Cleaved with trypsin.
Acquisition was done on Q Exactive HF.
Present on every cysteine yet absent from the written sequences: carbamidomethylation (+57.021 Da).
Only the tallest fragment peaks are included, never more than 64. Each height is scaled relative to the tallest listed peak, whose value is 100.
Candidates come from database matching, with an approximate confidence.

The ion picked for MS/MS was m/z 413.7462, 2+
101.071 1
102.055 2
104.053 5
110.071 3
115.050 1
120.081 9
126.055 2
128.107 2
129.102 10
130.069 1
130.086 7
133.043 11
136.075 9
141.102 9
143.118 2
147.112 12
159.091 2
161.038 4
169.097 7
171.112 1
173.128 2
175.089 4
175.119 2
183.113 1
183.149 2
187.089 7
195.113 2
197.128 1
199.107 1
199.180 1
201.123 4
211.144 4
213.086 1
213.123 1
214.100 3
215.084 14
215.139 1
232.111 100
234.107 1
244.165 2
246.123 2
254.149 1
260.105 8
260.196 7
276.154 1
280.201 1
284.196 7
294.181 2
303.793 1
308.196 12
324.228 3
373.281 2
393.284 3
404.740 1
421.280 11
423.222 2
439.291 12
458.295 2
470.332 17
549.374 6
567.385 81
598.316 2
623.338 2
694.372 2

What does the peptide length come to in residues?
Number of residues: 7.

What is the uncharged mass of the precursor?
(m/z − 1.00728) × 2 = 825.478 Da.

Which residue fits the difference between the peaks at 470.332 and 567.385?
Delta = 97.053; match: proline (P) (residue mass 97.053).

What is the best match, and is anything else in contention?
CVPIPIK (prob. 0.85)

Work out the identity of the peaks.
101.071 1 ?
102.055 2 ?
104.053 5 ?
110.071 3 ?
115.050 1 ?
120.081 9 ?
126.055 2 ?
128.107 2 ?
129.102 10 y1-H2O+
130.069 1 ?
130.086 7 y1-NH3+
133.043 11 a1+
136.075 9 ?
141.102 9 ?
143.118 2 ?
147.112 12 y1+
159.091 2 ?
161.038 4 ?
169.097 7 ?
171.112 1 ?
173.128 2 ?
175.089 4 ?
175.119 2 ?
183.113 1 ?
183.149 2 internal PI-CO
187.089 7 ?
195.113 2 ?
197.128 1 internal VP
199.107 1 ?
199.180 1 ?
201.123 4 ?
211.144 4 internal PI
213.086 1 ?
213.123 1 ?
214.100 3 ?
215.084 14 ?
215.139 1 ?
232.111 100 a2+
234.107 1 ?
244.165 2 ?
246.123 2 ?
254.149 1 ?
260.105 8 b2+
260.196 7 y2+
276.154 1 ?
280.201 1 ?
284.196 7 y5++
294.181 2 ?
303.793 1 ?
308.196 12 internal PIP
324.228 3 internal IPI
373.281 2 ?
393.284 3 ?
404.740 1 p-H2O++
421.280 11 internal PIPI
423.222 2 ?
439.291 12 ?
458.295 2 ?
470.332 17 y4+
549.374 6 ?
567.385 81 y5+
598.316 2 ?
623.338 2 ?
694.372 2 ?

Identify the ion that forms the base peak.
It is a2+ at m/z 232.111: the first 2 residues (CV), charge 1+, minus CO.

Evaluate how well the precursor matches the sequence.
That is an error of -0.5 ppm, since the calculated m/z is 413.7464.

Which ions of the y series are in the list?
y1, y2, y4 and y5.

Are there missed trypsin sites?
Missed cleavages: none.